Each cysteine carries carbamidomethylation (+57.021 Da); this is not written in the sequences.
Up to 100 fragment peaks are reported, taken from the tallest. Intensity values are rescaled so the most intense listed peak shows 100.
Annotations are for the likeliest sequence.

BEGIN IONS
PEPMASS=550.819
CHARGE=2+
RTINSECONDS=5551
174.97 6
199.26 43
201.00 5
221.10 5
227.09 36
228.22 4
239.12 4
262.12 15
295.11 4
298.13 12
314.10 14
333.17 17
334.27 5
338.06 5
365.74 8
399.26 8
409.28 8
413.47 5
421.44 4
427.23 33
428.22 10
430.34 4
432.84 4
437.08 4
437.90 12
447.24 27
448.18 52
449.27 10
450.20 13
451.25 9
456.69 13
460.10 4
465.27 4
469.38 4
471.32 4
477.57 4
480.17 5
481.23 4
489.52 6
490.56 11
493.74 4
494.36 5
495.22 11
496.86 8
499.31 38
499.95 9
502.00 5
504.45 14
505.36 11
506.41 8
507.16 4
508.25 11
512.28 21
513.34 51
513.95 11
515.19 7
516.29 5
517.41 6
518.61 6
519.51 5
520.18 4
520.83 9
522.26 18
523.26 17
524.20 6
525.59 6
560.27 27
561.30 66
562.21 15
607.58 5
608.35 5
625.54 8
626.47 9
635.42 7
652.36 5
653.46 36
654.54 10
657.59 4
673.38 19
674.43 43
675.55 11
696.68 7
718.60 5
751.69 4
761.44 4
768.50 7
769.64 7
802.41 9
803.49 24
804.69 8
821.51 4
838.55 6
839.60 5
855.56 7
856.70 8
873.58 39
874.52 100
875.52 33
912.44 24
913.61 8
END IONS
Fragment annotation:
* 199.26 = a2
* 227.09 = b2
* 262.12 = y2
* 298.13 = b3
* 333.17 = y3
* 399.26 = a4
* 409.28 = b4-18
* 427.23 = b4
* 428.22 = b4 iso1
* 437.90 = y8^2
* 448.18 = y4
* 449.27 = y4 iso1
* 522.26 = b5-18
* 561.30 = y5
* 562.21 = y5 iso1
* 635.42 = b6-18
* 653.46 = b6
* 654.54 = b6 iso1
* 674.43 = y6
* 675.55 = y6 iso1
* 768.50 = b7
* 803.49 = y7
* 821.51 = b8-18
* 874.52 = y8
* 875.52 = y8 iso1
ID: LLAELLN[Deamidated]ASR (99%)
Mods: deamidation on N7; Molecular formula: C48H85N13O16; Calculated mass: 1099.6237 Da; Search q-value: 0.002; Measured neutral mass: 1099.623 Da

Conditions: Derived from Gallus gallus. Sample details: strain: Lohmann Tradition laying hens; material: egg vitelline membrane; time: 28 days storage; treatment: storage at 20 °C. The digestion used trypsin. Instrument = LTQ Orbitrap Velos. The fragment scans are low resolution (about ±0.5 m/z).